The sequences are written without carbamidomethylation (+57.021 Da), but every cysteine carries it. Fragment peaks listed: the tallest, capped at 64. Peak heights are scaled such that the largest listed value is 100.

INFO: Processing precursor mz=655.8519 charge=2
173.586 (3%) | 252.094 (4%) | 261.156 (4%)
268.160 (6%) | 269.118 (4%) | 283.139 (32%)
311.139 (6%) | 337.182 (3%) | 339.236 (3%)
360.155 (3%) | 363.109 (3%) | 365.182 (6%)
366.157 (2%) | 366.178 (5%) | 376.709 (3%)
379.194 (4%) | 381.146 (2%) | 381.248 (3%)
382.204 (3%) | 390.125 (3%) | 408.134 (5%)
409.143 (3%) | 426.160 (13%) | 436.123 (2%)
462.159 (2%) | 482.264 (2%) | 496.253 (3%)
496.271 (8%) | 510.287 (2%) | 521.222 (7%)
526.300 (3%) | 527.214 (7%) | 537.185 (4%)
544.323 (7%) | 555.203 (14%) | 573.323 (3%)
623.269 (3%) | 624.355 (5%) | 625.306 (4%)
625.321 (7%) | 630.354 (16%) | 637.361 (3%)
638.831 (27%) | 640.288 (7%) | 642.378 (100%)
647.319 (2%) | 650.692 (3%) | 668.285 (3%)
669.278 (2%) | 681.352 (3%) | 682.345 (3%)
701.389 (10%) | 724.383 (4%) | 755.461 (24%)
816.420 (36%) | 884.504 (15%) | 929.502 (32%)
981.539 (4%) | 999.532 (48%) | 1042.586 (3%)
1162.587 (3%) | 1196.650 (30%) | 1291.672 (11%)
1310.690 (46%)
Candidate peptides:
* NPGLIDAGADLVR (confidence 0.99)
Calculated mass: 1309.6990 Da
Mass error: -7.4 ppm
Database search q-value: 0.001
Order not shown by the fragments: P2-G3, A9-R13
Labelled peaks: 573.323 y5 | 630.354 y6 | 701.389 y7 | 816.420 y8 | 929.502 y9 | 1042.586 y10 | 1196.650 y12 | 269.118 b3 | 382.204 b4 | 681.352 b7 | 252.094 b3-NH3 | 365.182 b4-NH3 | 1310.690 prec | 381.248 internal PGLI | 496.271 internal PGLID
Probably co-isolated: FYDELPAVVEK [z=2] - 311.139 b2 | 426.160 b3 | 555.203 b4 | 642.378 y6 | 668.285 b5 | 755.461 y7 | 884.504 y8 | 999.532 y9 | 1162.587 y10

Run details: The peptides come from proteins digested with trypsin.